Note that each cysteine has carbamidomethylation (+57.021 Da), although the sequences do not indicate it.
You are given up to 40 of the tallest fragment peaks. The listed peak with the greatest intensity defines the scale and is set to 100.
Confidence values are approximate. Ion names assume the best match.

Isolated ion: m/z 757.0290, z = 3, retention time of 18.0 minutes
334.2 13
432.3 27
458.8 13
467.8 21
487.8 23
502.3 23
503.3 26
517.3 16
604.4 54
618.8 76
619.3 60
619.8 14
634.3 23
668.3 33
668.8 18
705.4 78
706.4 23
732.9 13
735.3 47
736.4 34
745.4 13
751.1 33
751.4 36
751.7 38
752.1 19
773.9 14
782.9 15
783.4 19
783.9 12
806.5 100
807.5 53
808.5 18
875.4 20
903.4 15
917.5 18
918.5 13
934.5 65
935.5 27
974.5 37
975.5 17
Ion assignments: y3 at 432.3, y8 at 903.4, y9 at 974.5, y15 2+ at 782.9, b6 at 604.4, b7 at 705.4, y4-NH3 at 502.3, precursor-H2O 3+ at 751.4, b7 M+1 at 706.4, y9 M+1 at 975.5
Peptide call: FAEGQATVSM[Oxidation]SVAALPSSSQER 60%; other 40%
Measured neutral mass: 2268.065 Da

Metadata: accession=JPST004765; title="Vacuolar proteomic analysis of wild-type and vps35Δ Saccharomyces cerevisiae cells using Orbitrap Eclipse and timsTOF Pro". Sample organism: Saccharomyces cerevisiae. The sample: strain: BY4741; material: isolated vacuoles; genotype: vps35 deletion; time: stationary phase. Digestion of the proteins employed trypsin. The fragment scans are low resolution (about ±0.5 m/z).